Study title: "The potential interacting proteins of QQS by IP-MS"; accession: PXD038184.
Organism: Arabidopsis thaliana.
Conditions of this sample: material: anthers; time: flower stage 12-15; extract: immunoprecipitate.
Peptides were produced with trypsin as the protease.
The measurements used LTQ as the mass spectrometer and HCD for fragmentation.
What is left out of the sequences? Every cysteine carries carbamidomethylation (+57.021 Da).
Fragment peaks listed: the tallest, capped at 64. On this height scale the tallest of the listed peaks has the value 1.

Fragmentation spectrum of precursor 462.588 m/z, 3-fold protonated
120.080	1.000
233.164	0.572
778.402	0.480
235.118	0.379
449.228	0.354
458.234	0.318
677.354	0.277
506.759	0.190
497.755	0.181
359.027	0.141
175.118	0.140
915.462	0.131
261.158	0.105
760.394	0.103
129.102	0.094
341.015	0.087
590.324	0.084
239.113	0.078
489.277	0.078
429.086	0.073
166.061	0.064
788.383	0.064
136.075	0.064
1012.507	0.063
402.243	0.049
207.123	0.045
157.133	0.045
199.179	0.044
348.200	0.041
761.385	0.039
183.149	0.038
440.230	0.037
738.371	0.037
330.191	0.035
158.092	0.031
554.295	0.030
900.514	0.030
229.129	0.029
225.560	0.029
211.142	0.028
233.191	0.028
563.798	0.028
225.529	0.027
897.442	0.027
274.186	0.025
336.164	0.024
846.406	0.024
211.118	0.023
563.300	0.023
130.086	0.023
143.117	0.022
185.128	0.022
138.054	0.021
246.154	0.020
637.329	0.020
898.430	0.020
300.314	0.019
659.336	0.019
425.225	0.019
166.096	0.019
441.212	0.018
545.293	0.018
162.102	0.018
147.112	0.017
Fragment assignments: 120.08 is immonium F | 158.09 is y1-NH3 | 175.12 is y1 | 183.15 is int. LP-CO | 207.12 is int. PH-CO | 211.12 is int. HT-CO | 211.14 is int. LP | 229.13 is y2-NH3 | 233.16 is a2 | 235.12 is int. PH | 239.11 is int. HT | 246.15 is y2 | 261.16 is b2 | 336.16 is int. PHT | 348.20 is int. LPH | 402.24 is y4 | 449.23 is y9-H2O²⁺ | 458.23 is y9²⁺ | 489.28 is y5 | 497.76 is y10-H2O²⁺ | 506.76 is y10²⁺ | 554.30 is y11-H2O²⁺ | 563.30 is y11²⁺ | 563.80 is y11²⁺+i | 590.32 is y6 | 659.34 is y7-H2O | 677.35 is y7 | 760.39 is y8-H2O | 761.39 is y8-NH3 | 778.40 is y8 | 897.44 is y9-H2O | 898.43 is y9-NH3 | 915.46 is y9 | 1012.51 is y10
Proposed peptide: FILPHTSTSGVAR
Confidence: 0.99
Next best: none
Matched intensity: 81%
Bond coverage: 10 of 12
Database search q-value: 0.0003